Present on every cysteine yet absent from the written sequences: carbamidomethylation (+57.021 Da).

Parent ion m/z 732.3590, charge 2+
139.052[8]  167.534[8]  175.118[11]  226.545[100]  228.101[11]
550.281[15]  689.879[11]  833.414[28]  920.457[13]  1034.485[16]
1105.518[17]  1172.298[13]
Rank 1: TSGLANSPWPMFR (prob. 0.99)
Modifications: none
Intensity explained: 44%
Bond coverage: 6 of 12
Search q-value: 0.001
Observed mass: 1462.703 Da
Specificity: one end was not made by the enzyme
Order taken from the database: T1-L4, P8-W9, P10-F12
Fragment annotation: 833.414 [y6] | 1105.518 [y9] | 1034.485 [y8] | 550.281 [y4] | 920.457 [y7] | 228.101 [b3-H2O] | 175.118 [y1]

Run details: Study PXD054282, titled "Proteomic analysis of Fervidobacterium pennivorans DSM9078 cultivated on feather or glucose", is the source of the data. The sample was obtained from Fervidobacterium pennivorans DSM 9078. Recorded for this sample: strain: DSM 9078; genome: CP003260. Proteins were subjected to digestion with trypsin. The mass spectrometer was Orbitrap Exploris 480.